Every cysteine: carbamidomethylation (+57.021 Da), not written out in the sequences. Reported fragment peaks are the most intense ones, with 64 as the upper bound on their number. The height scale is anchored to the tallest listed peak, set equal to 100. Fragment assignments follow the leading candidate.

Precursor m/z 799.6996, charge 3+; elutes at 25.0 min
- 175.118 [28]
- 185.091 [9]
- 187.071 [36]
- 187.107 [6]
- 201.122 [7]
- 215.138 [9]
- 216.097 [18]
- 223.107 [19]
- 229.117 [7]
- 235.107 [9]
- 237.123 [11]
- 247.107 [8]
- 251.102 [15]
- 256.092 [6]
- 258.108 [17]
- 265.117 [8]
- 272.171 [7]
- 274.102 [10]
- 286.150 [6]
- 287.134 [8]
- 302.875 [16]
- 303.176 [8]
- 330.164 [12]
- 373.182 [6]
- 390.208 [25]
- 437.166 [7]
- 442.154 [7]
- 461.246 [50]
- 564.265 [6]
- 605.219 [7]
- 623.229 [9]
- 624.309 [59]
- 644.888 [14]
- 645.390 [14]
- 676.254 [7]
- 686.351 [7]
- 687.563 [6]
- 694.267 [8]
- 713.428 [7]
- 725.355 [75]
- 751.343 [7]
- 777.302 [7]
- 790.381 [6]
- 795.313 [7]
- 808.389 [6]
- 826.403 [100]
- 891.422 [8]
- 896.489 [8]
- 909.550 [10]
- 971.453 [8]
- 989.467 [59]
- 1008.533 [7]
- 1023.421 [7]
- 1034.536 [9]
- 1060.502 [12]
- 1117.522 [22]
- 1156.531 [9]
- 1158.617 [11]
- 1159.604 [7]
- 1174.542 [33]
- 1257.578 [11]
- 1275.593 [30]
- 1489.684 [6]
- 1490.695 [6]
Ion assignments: 175.118 y1+ +R; 303.176 y2+ +Q; 390.208 y3+ +S; 461.246 y4+ +A; 624.309 y5+ +Y; 725.355 y6+ +T; 826.403 y7+ +T; 989.467 y8+ +Y; 1060.502 y9+ +A; 1117.522 y10+ +G; 1174.542 y11+ +G; 1275.593 y12+ +T; 1489.684 y14+ +DV; 187.071 b2+ +GE; 258.108 b3+ +A; 623.229 b6+ +SDY; 694.267 b7+ +A; 795.313 b8+ +T; 1023.421 b10+ +LD; 286.150 y2-NH3+; 373.182 y3-NH3+; 808.389 y7-H2O+; 971.453 y8-H2O+; 1156.531 y11-H2O+; 1257.578 y12-H2O+; 442.154 b5-H2O+; 605.219 b6-H2O+; 676.254 b7-H2O+; 777.302 b8-H2O+; 201.122 VT internal; 215.138 TL internal; 216.097 SQ internal; 229.117 LD internal; 235.107 YA internal; 237.123 YT-CO internal; 247.107 YT-H2O internal; 256.092 ASD-H2O internal; 265.117 YT internal; 274.102 ASD internal; 287.134 ASQ internal; 330.164 TLD internal; 437.166 ASDY internal; 1490.695 y14+ isotope
Sequence: GEASDYATLDVTGGAYTTYASQR - 0.99
Mods: none
Share of listed intensity explained: 80%
Backbone bonds with an ion: 19 of 22
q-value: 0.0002
Species: Mus musculus
Measured neutral mass: 2396.077 Da
Order taken from the database: G1-E2, S4-Y6

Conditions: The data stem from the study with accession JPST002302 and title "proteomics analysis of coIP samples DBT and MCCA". Biological source: Mus musculus. Proteins were cut into peptides with trypsin. Instrument = Q Exactive; fragmentation = HCD.